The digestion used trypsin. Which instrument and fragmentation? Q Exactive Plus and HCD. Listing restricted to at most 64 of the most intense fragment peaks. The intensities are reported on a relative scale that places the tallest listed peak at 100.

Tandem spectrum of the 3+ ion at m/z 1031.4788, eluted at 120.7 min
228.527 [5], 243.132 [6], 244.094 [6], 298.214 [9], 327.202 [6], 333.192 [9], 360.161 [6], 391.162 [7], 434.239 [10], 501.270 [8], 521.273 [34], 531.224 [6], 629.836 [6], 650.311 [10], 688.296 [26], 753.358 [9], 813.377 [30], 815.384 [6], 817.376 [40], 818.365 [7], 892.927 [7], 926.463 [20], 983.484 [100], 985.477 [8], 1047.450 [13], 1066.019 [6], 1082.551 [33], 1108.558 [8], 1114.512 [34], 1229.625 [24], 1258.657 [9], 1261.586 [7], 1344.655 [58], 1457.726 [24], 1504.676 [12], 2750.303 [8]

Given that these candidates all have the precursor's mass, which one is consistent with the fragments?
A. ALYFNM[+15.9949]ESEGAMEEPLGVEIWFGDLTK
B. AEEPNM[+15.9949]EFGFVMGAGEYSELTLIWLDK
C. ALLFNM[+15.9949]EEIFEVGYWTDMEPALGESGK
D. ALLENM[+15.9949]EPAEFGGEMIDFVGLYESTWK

Option D: ALLENM[+15.9949]EPAEFGGEMIDFVGLYESTWK. Matched b and y ions: 1 for A, 0 for B, 1 for C and 17 for D.

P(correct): 99%
Labelled peaks:
243.132 → internal-LE
244.094 → internal-EN
298.214 → b3
333.192 → y2
360.161 → internal-MID
391.162 → internal-EFGG
434.239 → y3
521.273 → y4
650.311 → y5
813.377 → y6
817.376 → b7
926.463 → y7
983.484 → y8
985.477 → b9
1082.551 → y9
1114.512 → b10
1229.625 → y10
1261.586 → b11
1344.655 → y11
1457.726 → y12
1504.676 → b14